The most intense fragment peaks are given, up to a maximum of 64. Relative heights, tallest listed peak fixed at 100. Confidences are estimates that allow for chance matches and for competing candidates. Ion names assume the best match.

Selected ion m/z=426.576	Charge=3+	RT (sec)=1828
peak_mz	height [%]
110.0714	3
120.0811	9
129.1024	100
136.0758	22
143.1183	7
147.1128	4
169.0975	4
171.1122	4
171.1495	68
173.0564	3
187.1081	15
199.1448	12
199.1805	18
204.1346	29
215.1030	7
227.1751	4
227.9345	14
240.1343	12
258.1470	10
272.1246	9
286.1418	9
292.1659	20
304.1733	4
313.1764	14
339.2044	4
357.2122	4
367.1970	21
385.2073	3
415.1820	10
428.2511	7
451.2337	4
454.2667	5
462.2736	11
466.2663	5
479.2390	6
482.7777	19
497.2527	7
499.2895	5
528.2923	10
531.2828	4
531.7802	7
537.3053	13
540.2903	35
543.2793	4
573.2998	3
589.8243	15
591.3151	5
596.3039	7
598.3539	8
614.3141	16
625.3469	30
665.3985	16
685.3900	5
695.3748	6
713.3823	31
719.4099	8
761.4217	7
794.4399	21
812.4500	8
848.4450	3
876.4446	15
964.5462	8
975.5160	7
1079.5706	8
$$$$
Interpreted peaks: 171.1495 a2, 540.2903 y10^2, 204.1346 y2, 136.0758 Imm-Y, 367.1970 y3, 794.4399 y7, 292.1659 YK internal, 482.7777 y9^2, 665.3985 y6, 187.1081 y2-NH3, 589.8243 y11^2, 537.3053 y5, 199.1448 b2, 240.1343 EK-H2O internal, 462.2736 KAVY internal, 415.1820 DGLE internal, 258.1470 EK internal, 272.1246 VDG internal, 286.1418 DGL internal, 964.5462 y9, 1079.5706 y10, 812.4500 b8, 215.1030 VD internal, 143.1183 GL-CO internal, 428.2511 GLEK internal, 531.7802 y10-NH3^2, 466.2663 y4, 454.2667 y8^2, 531.2828 y10-H2O^2, 171.1122 GL internal, 173.0564 DG internal, 385.2073 VDGL internal
Potential peptides:
1) VVDGLEKAVYKG - 99%
Backbone bonds with an ion: 10 of 11
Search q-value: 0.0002
Observed mass: 1276.706 Da
Residues the ladder does not order: K11-G12

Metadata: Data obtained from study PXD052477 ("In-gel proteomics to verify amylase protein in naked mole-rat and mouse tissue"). Organisms in this study: Mus musculus and Heterocephalus glaber. Recorded for this sample: extract: in-gel tryptic digest. Enzyme used for proteolysis: trypsin. Fragmentation: HCD; instrument: Orbitrap Exploris 480.